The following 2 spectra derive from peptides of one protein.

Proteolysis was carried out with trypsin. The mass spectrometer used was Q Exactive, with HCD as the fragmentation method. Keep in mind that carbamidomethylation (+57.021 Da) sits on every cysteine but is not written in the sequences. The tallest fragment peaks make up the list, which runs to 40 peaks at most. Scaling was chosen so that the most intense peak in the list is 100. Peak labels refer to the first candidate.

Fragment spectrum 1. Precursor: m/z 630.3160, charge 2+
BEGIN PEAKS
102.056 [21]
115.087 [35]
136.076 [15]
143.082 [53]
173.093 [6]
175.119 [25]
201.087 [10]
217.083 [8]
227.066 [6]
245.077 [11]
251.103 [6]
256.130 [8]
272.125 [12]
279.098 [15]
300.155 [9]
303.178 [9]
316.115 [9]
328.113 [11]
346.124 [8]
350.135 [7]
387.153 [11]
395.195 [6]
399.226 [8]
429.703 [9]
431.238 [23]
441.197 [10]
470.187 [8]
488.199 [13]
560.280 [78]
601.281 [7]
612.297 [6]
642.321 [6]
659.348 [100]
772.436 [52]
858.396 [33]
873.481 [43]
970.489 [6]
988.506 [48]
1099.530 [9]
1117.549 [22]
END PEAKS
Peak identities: 659.348 y5+; 560.280 y4+; 143.082 b2+; 772.436 y6+; 988.506 y8+; 873.481 y7+; 115.087 a2+; 175.119 y1+; 431.238 y3+; 1117.549 y9+; 102.056 E immonium; 488.199 b5+; 272.125 b3+; 328.113 internal-EDT-H2O; 245.077 internal-ED; 387.153 b4+; 201.087 internal-AE; 1099.530 y9-H2O+; 316.115 internal-AED; 303.178 y2+; 470.187 b5-H2O+; 217.083 internal-DT; 346.124 internal-EDT; 601.281 b6+; 970.489 y8-H2O+; 173.093 internal-AE-CO; 227.066 internal-ED-H2O; 642.321 y5-NH3+
Peptide: AAEDTLVEQQR
ID confidence: high

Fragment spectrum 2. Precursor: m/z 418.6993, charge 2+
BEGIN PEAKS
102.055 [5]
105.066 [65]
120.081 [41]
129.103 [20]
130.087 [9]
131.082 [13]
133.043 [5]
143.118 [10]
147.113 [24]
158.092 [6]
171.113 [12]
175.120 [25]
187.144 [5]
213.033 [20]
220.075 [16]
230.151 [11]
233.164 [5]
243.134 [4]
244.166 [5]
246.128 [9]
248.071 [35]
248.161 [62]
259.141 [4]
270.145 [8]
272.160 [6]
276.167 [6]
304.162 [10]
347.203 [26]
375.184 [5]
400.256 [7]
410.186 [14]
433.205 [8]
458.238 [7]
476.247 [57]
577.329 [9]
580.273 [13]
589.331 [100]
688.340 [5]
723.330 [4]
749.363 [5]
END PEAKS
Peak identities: 589.331 y5+; 476.247 y4+; 248.071 b2+; 347.203 y3+; 175.120 y1+; 220.075 a2+; 410.186 parent-NH3++; 458.238 y4-H2O+; 276.167 y2+; 158.092 y1-NH3+; 375.184 y6++; 749.363 y6+; 133.043 C(cam) immonium; 102.055 E immonium; 259.141 y2-NH3+; 243.134 internal-LE
Peptide: SCLEATR
ID confidence: high

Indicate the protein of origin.
Microtubule actin crosslinking factor 1 (MACF1, A0A8V0Z4R2, Gallus gallus).